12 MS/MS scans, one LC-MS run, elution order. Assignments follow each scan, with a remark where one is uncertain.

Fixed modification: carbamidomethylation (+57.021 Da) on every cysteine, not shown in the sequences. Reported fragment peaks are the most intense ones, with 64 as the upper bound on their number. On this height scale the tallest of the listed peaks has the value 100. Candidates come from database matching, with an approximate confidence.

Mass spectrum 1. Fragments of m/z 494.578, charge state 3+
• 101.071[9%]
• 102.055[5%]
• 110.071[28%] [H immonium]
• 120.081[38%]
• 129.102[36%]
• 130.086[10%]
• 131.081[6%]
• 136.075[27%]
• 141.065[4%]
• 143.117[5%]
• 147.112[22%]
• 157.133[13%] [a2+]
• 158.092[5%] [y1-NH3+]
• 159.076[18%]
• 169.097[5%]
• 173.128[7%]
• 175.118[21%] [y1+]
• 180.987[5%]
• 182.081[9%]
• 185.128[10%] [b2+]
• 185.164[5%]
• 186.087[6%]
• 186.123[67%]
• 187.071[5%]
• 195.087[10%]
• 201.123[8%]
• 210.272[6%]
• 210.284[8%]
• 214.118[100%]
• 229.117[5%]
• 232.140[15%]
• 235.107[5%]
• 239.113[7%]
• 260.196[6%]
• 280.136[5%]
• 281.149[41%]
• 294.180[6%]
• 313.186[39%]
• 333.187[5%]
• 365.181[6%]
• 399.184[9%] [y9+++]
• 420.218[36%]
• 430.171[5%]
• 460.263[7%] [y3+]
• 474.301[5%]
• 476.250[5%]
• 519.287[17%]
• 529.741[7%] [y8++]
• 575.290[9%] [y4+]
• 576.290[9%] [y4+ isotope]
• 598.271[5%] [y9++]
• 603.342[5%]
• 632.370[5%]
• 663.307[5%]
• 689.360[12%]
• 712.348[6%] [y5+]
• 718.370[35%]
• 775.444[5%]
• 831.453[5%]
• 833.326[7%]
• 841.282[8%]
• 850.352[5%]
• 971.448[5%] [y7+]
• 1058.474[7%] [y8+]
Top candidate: LATHSCVHDWVR as its M+1 isotope
P(correct): 90%
Calculated mass: 1479.7041 Da | Precursor neutral mass: 1480.712 Da (M+1 peak)
Apparently also in the isolation window: QAEKDYDIVSGTR (3+, m/z 494.58): 333.187 (y3+); 420.218 (y4+); 519.287 (y5+); 632.370 (y6+); 850.352 (b7+)

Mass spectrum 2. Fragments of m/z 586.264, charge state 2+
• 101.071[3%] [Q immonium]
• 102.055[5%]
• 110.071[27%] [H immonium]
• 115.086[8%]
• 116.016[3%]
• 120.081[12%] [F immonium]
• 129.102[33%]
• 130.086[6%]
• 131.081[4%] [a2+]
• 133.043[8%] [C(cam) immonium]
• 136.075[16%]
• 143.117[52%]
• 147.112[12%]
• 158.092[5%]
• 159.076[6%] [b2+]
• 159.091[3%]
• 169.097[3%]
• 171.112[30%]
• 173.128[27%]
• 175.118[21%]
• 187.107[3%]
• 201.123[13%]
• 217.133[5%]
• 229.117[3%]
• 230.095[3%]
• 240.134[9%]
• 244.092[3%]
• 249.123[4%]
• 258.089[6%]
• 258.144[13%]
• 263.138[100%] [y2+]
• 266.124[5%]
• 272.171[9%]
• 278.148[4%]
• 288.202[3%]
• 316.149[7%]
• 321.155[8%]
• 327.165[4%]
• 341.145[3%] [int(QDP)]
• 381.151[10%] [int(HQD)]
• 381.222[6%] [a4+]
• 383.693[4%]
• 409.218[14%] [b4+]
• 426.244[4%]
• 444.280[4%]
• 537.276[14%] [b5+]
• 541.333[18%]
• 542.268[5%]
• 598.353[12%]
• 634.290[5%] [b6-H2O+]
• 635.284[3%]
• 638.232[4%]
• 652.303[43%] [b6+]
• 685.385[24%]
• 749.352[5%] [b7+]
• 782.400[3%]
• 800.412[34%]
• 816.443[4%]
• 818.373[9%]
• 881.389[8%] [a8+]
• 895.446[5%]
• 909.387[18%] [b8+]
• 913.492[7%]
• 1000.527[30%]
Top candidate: ASIHQDPCPF
P(correct): 99%
Calculated mass: 1170.5128 Da | Precursor neutral mass: 1170.513 Da

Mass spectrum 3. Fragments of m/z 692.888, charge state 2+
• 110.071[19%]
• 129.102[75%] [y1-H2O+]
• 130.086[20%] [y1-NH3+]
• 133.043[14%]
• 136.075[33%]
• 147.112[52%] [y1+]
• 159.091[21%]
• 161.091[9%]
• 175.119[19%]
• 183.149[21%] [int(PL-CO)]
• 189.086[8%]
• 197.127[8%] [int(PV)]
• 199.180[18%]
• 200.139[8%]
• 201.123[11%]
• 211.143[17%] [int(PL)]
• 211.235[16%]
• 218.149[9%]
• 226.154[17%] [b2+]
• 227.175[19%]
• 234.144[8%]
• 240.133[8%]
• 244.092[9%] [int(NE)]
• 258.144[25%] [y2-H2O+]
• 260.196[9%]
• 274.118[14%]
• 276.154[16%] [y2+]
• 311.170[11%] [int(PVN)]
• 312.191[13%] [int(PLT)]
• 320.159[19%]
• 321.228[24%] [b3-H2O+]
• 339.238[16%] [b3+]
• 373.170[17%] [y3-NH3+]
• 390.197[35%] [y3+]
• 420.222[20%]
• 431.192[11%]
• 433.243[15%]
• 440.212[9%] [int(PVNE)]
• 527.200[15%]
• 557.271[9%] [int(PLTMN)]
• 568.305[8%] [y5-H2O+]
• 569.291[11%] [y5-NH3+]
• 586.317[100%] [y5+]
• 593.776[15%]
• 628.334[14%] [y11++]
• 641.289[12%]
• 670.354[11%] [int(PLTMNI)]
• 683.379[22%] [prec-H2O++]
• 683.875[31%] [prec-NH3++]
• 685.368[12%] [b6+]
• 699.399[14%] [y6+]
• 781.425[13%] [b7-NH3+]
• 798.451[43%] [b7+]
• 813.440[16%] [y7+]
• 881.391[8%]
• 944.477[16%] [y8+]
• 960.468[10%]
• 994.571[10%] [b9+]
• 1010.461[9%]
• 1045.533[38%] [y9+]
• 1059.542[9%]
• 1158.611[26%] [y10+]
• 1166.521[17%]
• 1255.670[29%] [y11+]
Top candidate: KPLTMNIPVNEK as its M+1 isotope
P(correct): 99%
Calculated mass: 1382.7592 Da | Precursor neutral mass: 1383.761 Da (M+1 peak)

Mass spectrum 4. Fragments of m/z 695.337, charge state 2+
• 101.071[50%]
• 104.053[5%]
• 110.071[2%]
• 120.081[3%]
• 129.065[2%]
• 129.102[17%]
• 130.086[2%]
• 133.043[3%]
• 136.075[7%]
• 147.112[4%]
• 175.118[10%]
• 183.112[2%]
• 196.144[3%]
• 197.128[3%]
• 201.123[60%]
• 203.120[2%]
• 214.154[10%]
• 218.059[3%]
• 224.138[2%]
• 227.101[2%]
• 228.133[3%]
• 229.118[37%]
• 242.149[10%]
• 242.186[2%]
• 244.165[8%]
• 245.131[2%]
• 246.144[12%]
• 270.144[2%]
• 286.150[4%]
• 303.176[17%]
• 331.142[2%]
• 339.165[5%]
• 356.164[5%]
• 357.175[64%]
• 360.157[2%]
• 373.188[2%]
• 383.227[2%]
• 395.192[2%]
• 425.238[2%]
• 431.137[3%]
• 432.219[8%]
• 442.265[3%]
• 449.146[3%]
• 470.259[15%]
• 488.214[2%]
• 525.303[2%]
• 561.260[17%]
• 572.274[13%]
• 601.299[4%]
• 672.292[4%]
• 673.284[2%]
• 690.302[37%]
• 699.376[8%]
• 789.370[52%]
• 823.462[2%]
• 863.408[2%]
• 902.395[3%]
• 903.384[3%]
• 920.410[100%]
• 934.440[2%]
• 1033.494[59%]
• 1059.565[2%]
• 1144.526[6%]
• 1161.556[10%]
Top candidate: no reliable match
Precursor neutral mass: 1388.659 Da

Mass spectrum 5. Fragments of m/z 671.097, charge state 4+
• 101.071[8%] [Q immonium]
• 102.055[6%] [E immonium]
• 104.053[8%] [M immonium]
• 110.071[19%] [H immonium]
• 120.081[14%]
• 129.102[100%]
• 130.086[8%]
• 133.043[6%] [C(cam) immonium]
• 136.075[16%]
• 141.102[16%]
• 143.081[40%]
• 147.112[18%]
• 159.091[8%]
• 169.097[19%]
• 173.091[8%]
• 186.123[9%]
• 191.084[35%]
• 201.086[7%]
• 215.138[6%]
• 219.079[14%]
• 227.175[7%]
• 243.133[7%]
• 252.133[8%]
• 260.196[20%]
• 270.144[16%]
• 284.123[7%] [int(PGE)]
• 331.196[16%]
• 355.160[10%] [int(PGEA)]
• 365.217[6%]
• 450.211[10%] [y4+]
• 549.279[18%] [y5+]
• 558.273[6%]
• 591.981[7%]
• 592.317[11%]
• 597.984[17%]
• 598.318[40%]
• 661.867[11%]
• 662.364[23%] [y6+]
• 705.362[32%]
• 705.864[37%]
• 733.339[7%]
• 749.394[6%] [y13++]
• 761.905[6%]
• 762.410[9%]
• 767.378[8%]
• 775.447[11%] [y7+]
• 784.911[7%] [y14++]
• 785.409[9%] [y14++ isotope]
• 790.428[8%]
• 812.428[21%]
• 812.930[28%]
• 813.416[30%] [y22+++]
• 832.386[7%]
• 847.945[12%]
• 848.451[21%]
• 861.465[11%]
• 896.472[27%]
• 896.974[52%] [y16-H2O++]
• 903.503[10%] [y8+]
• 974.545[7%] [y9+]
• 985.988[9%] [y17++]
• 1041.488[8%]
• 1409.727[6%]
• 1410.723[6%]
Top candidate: GGKPGEAICELAKEEHAQIIVMGSR as its M+1 isotope
P(correct): 90%
Calculated mass: 2679.3473 Da | Precursor neutral mass: 2680.359 Da (M+1 peak)

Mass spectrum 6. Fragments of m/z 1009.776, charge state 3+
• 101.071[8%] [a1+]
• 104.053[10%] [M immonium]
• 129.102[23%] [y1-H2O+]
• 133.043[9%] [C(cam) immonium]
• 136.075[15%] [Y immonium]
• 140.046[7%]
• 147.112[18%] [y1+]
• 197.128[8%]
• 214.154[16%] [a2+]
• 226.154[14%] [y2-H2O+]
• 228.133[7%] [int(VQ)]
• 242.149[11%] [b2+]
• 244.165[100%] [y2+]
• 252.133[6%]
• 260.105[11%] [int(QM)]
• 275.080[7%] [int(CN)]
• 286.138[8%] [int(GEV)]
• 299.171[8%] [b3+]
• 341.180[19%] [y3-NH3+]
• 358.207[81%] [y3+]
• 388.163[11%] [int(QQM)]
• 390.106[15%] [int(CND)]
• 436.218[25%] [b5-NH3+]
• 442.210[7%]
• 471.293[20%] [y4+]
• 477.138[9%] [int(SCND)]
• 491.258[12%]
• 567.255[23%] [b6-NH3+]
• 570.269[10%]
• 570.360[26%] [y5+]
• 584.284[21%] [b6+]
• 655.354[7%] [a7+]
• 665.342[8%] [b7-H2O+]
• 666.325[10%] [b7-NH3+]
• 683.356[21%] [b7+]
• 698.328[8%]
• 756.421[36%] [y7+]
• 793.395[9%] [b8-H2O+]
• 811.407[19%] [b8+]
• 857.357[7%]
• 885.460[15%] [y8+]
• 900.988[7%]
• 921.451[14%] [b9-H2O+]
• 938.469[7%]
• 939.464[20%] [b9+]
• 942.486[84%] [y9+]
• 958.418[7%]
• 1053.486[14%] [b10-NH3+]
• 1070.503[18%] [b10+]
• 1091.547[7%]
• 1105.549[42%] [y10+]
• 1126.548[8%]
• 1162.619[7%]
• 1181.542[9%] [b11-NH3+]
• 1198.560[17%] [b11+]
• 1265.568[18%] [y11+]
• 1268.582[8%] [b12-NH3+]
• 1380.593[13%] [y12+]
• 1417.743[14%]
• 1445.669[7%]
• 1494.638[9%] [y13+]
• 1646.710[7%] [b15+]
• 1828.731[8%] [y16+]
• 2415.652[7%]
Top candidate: QIGPGMVQQMQSSCNDCYGEGEVINPK as its M+1 isotope
P(correct): 99%
Calculated mass: 3025.3038 Da | Precursor neutral mass: 3026.306 Da (M+1 peak)

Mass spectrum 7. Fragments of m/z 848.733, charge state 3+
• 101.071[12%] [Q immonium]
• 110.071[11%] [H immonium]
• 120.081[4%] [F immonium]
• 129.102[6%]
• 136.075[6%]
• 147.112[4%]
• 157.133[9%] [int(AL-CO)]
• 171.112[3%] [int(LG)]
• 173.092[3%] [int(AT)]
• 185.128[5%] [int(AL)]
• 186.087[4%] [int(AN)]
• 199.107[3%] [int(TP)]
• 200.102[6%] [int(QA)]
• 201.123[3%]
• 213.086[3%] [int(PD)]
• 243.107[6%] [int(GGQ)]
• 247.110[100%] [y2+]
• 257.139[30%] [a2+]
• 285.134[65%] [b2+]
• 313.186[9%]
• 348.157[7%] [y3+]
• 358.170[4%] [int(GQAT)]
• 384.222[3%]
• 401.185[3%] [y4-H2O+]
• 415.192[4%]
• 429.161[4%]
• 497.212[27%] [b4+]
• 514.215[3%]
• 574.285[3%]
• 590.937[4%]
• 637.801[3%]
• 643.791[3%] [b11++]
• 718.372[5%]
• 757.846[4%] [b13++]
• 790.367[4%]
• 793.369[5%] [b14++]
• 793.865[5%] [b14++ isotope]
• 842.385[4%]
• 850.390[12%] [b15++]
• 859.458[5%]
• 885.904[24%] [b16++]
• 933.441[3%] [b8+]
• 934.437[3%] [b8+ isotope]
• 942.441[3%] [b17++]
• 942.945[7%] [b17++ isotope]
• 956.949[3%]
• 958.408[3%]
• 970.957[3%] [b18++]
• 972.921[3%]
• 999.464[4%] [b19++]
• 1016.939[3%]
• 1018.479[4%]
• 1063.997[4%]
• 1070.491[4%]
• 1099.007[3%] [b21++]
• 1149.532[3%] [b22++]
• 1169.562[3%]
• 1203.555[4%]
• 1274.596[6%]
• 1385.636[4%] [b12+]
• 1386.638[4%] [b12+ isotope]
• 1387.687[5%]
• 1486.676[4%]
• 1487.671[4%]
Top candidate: HFPDPPLETHDVEANALGGQATPM
P(correct): 99%
Calculated mass: 2543.1751 Da | Precursor neutral mass: 2543.177 Da

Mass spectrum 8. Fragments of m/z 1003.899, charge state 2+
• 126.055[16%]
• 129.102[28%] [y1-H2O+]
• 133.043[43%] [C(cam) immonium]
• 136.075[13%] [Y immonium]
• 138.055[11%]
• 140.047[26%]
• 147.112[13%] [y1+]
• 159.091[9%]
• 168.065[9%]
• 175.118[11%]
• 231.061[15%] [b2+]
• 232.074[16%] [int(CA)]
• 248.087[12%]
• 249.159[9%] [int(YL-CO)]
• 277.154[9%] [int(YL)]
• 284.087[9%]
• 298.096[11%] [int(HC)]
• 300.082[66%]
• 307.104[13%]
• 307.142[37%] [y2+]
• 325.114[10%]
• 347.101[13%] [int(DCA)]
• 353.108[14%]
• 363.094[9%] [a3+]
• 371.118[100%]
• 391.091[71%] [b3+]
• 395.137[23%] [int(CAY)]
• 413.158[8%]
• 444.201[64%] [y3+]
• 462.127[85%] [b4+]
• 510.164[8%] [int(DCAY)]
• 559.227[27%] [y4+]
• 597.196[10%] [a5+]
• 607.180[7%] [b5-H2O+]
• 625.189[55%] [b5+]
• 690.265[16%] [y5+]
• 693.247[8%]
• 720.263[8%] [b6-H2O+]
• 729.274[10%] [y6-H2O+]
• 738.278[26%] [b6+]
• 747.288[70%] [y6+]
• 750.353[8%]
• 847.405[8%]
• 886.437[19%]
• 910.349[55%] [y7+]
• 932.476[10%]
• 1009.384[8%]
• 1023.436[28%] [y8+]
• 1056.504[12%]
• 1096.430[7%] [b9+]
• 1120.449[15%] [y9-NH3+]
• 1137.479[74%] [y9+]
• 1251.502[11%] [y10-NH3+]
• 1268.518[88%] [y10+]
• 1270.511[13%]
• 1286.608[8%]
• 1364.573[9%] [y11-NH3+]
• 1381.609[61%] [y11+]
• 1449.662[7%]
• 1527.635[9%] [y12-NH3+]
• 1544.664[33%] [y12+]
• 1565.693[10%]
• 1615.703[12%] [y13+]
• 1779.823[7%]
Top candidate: DDCAYLMNLYGMDHCK as its M+1 isotope
P(correct): 99%
Calculated mass: 2004.7838 Da | Precursor neutral mass: 2005.783 Da (M+1 peak)

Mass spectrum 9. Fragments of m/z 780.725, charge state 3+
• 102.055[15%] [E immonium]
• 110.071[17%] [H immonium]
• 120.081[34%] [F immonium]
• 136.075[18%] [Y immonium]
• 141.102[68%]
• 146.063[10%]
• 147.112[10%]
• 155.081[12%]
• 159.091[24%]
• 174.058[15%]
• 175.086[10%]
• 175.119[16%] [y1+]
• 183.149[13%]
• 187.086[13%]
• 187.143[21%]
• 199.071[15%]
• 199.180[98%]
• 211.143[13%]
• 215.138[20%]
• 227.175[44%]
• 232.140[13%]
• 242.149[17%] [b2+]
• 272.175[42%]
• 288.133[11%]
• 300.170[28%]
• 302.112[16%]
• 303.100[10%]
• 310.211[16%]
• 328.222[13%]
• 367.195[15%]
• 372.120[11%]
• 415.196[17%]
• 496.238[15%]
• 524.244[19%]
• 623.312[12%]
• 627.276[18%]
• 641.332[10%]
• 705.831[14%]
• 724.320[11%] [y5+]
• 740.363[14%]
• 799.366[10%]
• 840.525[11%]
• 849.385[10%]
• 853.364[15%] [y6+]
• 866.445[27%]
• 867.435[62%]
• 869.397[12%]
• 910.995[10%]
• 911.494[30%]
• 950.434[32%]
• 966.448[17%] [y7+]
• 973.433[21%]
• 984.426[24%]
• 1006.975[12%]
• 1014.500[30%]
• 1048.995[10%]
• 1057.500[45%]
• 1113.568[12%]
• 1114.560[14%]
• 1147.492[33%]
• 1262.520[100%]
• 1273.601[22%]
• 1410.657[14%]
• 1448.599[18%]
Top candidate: LQQLFNHTMFILEQEEYR as its M+1 isotope
P(correct): 70%
Precursor neutral mass: 2339.153 Da (M+1 peak)

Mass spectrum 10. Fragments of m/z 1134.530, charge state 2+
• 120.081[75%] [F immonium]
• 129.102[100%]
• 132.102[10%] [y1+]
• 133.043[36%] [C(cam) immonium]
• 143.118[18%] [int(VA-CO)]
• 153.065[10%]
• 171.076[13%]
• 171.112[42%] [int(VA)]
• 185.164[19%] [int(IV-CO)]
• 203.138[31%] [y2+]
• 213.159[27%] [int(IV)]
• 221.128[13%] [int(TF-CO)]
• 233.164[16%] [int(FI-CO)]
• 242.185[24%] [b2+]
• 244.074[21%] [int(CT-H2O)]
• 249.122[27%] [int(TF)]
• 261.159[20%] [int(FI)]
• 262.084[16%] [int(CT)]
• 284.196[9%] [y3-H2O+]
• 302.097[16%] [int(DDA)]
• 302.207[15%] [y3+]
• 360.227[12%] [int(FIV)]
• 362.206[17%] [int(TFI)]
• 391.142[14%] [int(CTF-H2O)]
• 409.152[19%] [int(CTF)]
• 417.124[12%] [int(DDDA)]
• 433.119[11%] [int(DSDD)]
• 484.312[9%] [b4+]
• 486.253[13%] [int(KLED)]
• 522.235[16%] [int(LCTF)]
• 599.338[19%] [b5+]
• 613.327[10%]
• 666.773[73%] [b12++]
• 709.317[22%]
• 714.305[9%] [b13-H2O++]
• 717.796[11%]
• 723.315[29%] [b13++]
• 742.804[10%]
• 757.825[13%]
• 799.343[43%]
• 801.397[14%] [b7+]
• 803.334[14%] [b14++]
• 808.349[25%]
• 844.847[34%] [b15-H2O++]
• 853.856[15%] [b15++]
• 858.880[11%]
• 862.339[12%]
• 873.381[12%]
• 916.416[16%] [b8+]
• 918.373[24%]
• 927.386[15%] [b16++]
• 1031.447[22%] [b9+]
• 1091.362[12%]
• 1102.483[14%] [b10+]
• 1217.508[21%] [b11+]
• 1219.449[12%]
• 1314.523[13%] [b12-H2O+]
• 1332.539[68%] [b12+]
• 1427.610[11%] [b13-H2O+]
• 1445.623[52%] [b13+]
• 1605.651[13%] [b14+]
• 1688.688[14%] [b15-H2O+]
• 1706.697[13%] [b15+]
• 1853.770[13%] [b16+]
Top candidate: IKLEDSDDDADDLCTFIVAL
P(correct): 99%
Calculated mass: 2267.0515 Da | Precursor neutral mass: 2267.045 Da

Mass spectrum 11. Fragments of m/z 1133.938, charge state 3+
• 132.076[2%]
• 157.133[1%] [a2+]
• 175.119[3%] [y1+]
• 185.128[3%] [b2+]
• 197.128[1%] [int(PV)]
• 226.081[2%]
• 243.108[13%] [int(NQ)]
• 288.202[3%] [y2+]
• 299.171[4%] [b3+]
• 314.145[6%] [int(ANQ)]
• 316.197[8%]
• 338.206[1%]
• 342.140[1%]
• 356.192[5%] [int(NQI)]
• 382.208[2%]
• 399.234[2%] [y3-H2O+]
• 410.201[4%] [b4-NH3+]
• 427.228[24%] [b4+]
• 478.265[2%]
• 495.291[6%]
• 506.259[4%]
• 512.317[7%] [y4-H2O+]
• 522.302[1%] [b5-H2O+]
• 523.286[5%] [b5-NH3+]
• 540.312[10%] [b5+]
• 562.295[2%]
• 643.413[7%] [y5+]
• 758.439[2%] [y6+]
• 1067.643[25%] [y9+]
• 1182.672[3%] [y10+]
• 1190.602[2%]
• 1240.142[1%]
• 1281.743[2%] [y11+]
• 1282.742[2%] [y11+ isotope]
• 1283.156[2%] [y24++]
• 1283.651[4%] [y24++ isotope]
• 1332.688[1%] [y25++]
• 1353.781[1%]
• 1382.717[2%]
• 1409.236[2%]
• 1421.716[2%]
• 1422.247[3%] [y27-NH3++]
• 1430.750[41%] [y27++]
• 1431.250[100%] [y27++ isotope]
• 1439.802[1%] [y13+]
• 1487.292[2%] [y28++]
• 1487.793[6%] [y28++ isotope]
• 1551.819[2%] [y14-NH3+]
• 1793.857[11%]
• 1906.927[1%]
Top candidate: LANQIPVVSVVAVMGTTEESAVDPLVDILEIR with a sodium ion in place of a proton (+21.982 Da); the site is not settled
P(correct): 40%
Precursor neutral mass: 3398.792 Da

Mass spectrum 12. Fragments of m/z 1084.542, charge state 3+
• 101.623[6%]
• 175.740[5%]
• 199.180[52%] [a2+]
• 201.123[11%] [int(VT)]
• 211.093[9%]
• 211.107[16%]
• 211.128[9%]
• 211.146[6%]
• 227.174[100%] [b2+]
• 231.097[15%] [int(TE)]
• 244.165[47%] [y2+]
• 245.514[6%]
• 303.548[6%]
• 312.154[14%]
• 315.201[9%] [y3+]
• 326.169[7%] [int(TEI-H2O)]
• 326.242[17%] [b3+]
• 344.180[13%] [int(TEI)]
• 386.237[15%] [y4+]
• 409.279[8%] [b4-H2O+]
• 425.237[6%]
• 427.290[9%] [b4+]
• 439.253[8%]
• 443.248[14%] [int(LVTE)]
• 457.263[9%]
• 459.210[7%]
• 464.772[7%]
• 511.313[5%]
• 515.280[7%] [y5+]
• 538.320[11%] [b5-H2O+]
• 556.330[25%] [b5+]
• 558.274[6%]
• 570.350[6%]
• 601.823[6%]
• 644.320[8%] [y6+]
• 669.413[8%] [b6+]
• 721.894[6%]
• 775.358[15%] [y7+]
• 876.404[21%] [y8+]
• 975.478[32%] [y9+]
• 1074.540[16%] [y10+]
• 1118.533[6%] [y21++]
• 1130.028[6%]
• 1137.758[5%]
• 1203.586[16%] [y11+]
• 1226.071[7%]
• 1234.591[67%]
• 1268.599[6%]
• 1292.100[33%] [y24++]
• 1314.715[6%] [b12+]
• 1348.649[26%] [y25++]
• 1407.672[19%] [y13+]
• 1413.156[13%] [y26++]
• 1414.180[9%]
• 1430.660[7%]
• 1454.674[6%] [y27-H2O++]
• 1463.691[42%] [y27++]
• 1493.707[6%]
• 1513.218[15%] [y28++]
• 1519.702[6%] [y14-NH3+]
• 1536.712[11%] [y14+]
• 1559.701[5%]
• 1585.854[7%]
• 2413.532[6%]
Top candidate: ILVTEIDPINALQAAMEGFEVVTMEEAAPK with a sodium ion in place of a proton (+21.982 Da); the site is not settled
P(correct): 90%
Precursor neutral mass: 3250.604 Da

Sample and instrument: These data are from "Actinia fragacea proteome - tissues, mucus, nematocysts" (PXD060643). The sample originates from Actinia fragacea. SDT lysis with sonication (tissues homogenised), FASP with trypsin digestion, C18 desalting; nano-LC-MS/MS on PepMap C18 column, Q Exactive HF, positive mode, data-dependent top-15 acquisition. The sample was digested using trypsin. The measurements were made on Q Exactive HF.